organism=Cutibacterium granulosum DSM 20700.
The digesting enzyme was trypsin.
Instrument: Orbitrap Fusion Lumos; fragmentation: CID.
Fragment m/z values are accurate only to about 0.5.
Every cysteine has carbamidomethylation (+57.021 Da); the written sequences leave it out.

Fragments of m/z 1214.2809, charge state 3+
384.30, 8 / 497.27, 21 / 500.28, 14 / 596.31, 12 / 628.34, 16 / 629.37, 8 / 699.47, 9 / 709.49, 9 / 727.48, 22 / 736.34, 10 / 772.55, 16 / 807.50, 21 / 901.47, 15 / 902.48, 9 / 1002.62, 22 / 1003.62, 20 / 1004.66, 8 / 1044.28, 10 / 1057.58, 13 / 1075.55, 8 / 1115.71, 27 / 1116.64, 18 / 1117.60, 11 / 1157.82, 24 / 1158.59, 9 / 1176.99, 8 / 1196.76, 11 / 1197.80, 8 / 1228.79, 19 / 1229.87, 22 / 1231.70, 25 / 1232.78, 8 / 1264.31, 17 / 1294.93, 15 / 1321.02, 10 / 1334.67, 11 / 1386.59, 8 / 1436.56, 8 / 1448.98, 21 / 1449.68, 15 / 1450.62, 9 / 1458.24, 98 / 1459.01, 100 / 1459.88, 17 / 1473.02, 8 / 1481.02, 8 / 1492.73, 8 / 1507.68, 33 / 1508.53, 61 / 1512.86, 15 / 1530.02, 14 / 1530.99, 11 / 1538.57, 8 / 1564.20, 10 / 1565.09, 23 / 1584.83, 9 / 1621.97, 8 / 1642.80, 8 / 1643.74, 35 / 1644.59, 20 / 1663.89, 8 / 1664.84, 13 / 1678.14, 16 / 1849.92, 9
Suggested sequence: N[Deamidated]GAISAIVPMVSHVDHTEHDAMVIITEQGIADLR [favoured]
Measured neutral mass: 3639.821 Da
Peak annotations:
497.27 b6-H2O
628.34 b7
629.37 b7 isotope
699.47 a8
709.49 b8-H2O
727.48 b8
772.55 y7
807.50 b9-NH3
901.47 y8
902.48 y8 isotope
1002.62 y9
1115.71 y10
1116.64 y10 isotope
1157.82 b22^2+
1228.79 y11
1448.98 y26-H2O^2+
1459.01 y13
1459.88 y13 isotope
1492.73 b15
1507.68 y27^2+
1512.86 y14-NH3
1530.02 y14
1530.99 y14 isotope
1564.20 y28^2+
1642.80 y30^2+